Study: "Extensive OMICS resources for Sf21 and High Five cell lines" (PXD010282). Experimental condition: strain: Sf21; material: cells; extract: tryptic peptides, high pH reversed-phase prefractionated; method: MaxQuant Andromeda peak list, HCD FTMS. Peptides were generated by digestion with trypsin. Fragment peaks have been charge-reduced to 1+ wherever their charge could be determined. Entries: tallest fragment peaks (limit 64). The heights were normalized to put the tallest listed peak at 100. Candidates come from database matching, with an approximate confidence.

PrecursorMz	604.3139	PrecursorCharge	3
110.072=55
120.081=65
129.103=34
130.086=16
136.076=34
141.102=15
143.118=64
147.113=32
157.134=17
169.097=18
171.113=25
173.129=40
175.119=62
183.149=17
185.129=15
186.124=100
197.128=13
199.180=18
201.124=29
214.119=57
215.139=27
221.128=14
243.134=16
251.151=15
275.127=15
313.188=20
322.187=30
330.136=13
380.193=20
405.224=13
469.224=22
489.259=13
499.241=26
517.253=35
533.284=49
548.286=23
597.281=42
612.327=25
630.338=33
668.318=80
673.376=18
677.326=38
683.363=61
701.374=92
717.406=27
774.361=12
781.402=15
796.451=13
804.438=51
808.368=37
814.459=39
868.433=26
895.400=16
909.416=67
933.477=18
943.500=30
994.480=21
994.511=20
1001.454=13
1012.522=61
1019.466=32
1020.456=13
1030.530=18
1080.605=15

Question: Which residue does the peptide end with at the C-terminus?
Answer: Arginine, written R.

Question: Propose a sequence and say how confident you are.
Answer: EIHHLALESLAQM[Oxidation]FR (confident, 99%)

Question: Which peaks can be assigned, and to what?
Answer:
mz,ion
701.374,b6
668.318,y5
120.081,immonium F
175.119,y1
683.363,b6-H2O
1012.522,b9-H2O
110.072,immonium H
804.438,y7-CH4SO
533.284,y4-CH4SO
597.281,y4
173.129,int SL-CO
814.459,b7
517.253,b4
630.338,b5
322.187,y2
943.500,b8
201.124,int SL
215.139,a2
717.406,y6-CH4SO
499.241,y8++
868.433,y7
612.327,b5-H2O
469.224,y3
313.188,int LAQ
380.193,b3
673.376,a6
933.477,y8-CH4SO
1030.530,b9
157.134,int LA-CO
243.134,b2
251.151,int IH
781.402,y6
185.129,int LA
275.127,int HH
489.259,a4
405.224,y3-CH4SO
796.451,b7-H2O

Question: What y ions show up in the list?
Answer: y1, y2, y3, y4, y5, y6, y7 and y8.

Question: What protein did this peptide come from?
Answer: Golgi-specific brefeldin A-resistance guanine nucleotide exchange factor 1 (LOC118272124, A0A9R0DMM1, Spodoptera frugiperda), residues 517 to 531; it is shared, with other genes numbering 2.